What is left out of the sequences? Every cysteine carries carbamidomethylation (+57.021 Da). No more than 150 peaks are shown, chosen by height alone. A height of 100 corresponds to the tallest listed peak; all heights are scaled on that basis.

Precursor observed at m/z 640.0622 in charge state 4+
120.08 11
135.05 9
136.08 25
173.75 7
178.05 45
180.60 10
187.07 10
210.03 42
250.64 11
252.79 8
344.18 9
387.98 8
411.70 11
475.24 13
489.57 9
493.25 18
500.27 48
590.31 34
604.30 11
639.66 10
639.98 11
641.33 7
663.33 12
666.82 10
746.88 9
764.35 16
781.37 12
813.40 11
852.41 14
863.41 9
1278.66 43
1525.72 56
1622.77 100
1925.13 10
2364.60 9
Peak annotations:
500.27,y4
250.64,y4++
663.33,y5
1525.72,y13
1622.77,y14
493.25,b4
590.31,b5
344.18,b6++
475.24,b4-H2O
120.08,imm. F
136.08,imm. Y
Proposed sequence: QHNLPPFTPPPHTEDSVYPMPR
Confidence in the match: 90%
Monoisotopic mass: 2556.2220 Da
Explained intensity: 50%
Backbone bonds with an ion: 7 of 21
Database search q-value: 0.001
Precursor neutral mass: 2556.220 Da
Order not fixed by the main ion series: Q1-L4, F7-T8, P10-V17, P19-R22

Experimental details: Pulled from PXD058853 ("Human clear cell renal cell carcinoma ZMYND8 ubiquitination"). The sample was taken from Homo sapiens. Sample conditions: strain: HEK293T; material: cell lysate immunoprecipitate; genotype: overexpression of tagged ZMYND8, ubiquitin and SPOP. The protease used was trypsin. The data come from LTQ Orbitrap Elite. Multiply charged fragments may be listed at their singly charged m/z, since the data were charge-deconvoluted.